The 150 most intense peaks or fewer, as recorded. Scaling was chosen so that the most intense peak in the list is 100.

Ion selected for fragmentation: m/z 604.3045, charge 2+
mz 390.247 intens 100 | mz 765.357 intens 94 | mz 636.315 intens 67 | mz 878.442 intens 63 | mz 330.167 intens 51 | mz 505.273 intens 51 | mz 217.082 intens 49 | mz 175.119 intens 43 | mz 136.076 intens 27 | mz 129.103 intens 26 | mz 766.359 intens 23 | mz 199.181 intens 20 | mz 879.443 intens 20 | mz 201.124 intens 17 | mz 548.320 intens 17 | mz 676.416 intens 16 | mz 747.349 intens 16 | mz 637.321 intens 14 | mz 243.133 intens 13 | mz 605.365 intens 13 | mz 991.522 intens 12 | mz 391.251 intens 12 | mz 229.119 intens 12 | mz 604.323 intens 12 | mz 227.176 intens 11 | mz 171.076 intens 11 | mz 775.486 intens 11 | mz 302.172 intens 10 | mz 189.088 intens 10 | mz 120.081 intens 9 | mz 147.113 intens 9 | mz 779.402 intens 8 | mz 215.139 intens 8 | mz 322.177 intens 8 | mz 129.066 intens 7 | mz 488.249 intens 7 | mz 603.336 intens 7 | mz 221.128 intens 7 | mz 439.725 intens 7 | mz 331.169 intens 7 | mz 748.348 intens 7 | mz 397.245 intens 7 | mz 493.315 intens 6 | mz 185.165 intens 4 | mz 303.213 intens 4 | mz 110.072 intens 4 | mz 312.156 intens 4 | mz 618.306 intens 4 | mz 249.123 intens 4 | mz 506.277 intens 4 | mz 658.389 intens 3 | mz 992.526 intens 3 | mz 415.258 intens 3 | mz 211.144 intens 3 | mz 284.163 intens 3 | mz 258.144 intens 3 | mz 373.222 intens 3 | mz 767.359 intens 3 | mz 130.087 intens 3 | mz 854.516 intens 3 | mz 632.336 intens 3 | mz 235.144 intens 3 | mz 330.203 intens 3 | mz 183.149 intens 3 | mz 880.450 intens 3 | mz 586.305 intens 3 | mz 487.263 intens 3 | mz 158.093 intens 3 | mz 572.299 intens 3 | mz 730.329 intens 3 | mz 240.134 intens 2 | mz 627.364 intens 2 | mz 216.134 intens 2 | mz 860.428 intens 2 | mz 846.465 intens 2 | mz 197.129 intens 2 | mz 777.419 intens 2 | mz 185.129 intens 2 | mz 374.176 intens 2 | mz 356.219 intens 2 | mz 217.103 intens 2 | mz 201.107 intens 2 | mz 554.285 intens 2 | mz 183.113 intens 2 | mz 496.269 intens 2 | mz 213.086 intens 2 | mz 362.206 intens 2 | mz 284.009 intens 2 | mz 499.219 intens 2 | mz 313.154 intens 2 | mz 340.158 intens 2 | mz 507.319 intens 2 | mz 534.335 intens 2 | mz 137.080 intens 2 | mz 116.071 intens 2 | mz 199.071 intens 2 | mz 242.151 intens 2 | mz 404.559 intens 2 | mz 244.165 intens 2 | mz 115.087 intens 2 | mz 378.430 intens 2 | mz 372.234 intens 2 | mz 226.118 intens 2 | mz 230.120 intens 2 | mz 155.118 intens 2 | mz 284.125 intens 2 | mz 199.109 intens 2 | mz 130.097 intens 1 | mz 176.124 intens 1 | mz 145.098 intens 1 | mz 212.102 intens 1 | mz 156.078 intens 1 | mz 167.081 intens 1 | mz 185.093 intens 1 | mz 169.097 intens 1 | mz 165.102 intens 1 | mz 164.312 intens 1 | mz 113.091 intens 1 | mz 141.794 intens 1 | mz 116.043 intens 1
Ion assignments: 175.119 -> y1 +R; 303.213 -> y2 +K; 390.247 -> y3 +S; 505.273 -> y4 +D; 636.315 -> y5 +M; 765.357 -> y6 +E; 878.442 -> y7 +I; 439.725 -> y7++; 991.522 -> y8 +I; 496.269 -> y8++; 217.082 -> b2 +TD; 330.167 -> b3 +I; 572.299 -> b5 +IE; 158.093 -> y1-NH3; 372.234 -> y3-H2O; 373.222 -> y3-NH3; 487.263 -> y4-H2O; 488.249 -> y4-NH3; 618.306 -> y5-H2O; 747.349 -> y6-H2O; 374.176 -> y6-H2O++; 860.428 -> y7-H2O; 199.071 -> b2-H2O; 312.156 -> b3-H2O; 554.285 -> b5-H2O; 189.088 -> a2; 302.172 -> a3; 199.181 -> int(II-CO); 201.124 -> int(DI-CO); 215.139 -> int(IE-CO); 216.134 -> int(SK); 227.176 -> int(II); 229.119 -> int(DI); 243.133 -> int(IE); 356.219 -> int(IIE); 176.124 -> y1 M+1; 230.120 -> int(DI) M+1; 331.169 -> b3 M+1; 391.251 -> y3 M+1; 506.277 -> y4 M+1; 637.321 -> y5 M+1; 748.348 -> y6-H2O M+1; 766.359 -> y6 M+1; 767.359 -> y6 M+2; 879.443 -> y7 M+1; 880.450 -> y7 M+2; 992.526 -> y8 M+1
Putative IDs: {"TDIIEMDSKR": "99%"}
Elemental formula: C49H86N14O19S; Monoisotopic mass: 1206.5914 Da; Explained intensity: 72%; Cleavages seen: 8 of 9; From protein: Rab5 GDP/GTP exchange factor (RABGEF1, Q9UJ41); Location: 273-282; Protein's organism: Homo sapiens; Neutral mass: 1206.594 Da; Order not fixed by the main ion series: T1-D2

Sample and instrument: The sample originates from Homo sapiens. Note that fragmentation was by HCD.